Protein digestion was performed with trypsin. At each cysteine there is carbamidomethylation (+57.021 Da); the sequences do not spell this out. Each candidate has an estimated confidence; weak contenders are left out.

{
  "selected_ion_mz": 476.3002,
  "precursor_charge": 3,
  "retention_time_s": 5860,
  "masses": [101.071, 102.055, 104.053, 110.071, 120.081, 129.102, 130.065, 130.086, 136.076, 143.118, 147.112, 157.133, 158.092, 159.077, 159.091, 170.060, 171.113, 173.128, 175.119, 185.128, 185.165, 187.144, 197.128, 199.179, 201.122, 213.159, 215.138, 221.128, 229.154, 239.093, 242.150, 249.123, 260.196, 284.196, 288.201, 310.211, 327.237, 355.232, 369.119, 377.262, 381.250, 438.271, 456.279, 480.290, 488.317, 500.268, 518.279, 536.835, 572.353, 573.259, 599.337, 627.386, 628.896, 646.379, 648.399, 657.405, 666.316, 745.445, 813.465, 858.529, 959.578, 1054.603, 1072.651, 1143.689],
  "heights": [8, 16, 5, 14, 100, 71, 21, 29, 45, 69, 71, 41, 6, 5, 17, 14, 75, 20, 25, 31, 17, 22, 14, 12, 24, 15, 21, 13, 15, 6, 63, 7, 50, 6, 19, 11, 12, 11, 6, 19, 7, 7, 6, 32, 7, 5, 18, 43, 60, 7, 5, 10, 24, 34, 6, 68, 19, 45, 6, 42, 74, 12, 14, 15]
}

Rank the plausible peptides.
LGLALTLVKEELK (near certain, 99%)

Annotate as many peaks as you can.
102.06 (immonium E) | 129.10 (y1-H2O) | 130.09 (y1-NH3) | 143.12 (a2) | 147.11 (y1) | 157.13 (int(LA-CO)) | 171.11 (b2) | 185.13 (int(LA)) | 185.17 (int(LV-CO)) | 187.14 (int(LT-CO)) | 197.13 (int(LT-H2O)) | 213.16 (int(LV)) | 215.14 (int(LT)) | 242.15 (int(GLA)) | 260.20 (y2) | 284.20 (b3) | 327.24 (a4) | 355.23 (b4) | 480.29 (y8++) | 500.27 (y4-H2O) | 518.28 (y4) | 536.84 (y9++) | 572.35 (y10++) | 628.90 (y11++) | 646.38 (y5) | 648.40 (y12-H2O++) | 657.41 (y12++) | 745.45 (y6) | 858.53 (y7) | 959.58 (y8) | 1072.65 (y9) | 1143.69 (y10)

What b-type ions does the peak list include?
b2, b3 and b4.